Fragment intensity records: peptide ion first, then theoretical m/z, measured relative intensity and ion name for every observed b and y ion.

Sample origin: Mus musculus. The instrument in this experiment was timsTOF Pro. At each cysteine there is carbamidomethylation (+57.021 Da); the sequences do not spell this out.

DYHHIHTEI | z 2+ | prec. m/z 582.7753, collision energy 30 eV
362.192  30% <y3> / 416.156  46% <b3> / 499.251  80% <y4> / 553.215  71% <b4> / 612.335  28% <y5>
666.299  63% <b5> / 749.394  100% <y6> / 803.358  69% <b6> / 886.453  26% <y7> / 904.406  23% <b7>
1033.449  10% <b8>

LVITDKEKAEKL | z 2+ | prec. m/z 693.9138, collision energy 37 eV
326.244  47% <b3> / 389.239  72% <y3> / 427.292  40% <b4> / 460.277  53% <y4> / 542.318  34% <b5>
588.372  37% <y5> / 670.413  100% <b6> / 799.456  18% <b7> / 845.509  15% <y7> / 960.536  39% <y8>
998.588  33% <b9> / 1061.584  44% <y9>

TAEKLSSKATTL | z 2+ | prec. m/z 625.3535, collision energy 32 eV
302.135  71% <b3> / 334.197  53% <y3> / 405.234  42% <y4> / 430.230  72% <b4> / 533.329  45% <y5>
543.314  37% <b5> / 620.361  45% <y6> / 630.346  17% <b6> / 707.393  58% <y7> / 717.378  41% <b7>
820.477  59% <y8> / 845.473  8% <b8> / 916.510  100% <b9> / 948.572  24% <y9> / 1077.615  9% <y10>

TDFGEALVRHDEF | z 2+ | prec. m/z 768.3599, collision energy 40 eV
295.129  30% <y2> / 364.150  47% <b3> / 410.156  42% <y3> / 421.172  57% <b4> / 547.215  28% <y4>
550.214  38% <b5> / 621.251  60% <b6> / 703.316  100% <y5> / 734.336  46% <b7> / 802.384  75% <y6>
833.404  26% <b8> / 915.468  85% <y7> / 986.505  51% <y8> / 989.505  24% <b9>

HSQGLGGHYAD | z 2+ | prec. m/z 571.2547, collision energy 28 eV
353.157  90% <b3> / 368.145  71% <y3> / 505.204  46% <y4> / 523.262  85% <b5> / 562.226  100% <y5>
580.284  89% <b6> / 619.247  46% <y6> / 637.305  80% <b7> / 732.331  62% <y7> / 774.364  95% <b8>
789.353  74% <y8> / 917.411  92% <y9> / 937.427  89% <b9> / 1004.443  84% <y10>

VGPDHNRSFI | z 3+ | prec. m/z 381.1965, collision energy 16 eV
387.206  15% <y6++> / 432.210  15% <b8++> / 444.720  15% <y7++> / 493.246  42% <y8++> / 505.744  24% <b9++>
521.757  100% <y9++> / 636.346  21% <y5> / 773.405  3% <y6> / 888.432  5% <y7>

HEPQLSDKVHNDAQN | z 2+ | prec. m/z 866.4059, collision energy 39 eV
332.156  96% <y3> / 447.183  53% <y4> / 492.220  70% <b4> / 561.226  57% <y5> / 605.304  83% <b5>
698.285  100% <y6> / 797.354  57% <y7> / 807.363  65% <b7> / 925.449  51% <y8> / 935.458  26% <b8>
1034.526  46% <b9>

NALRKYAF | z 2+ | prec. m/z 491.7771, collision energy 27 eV
299.171  100% <b3> / 455.272  45% <b4> / 528.282  48% <y4> / 583.367  45% <b5> / 684.383  72% <y5>
746.431  47% <b6> / 797.467  58% <y6> / 817.468  30% <b7> / 868.504  61% <y7>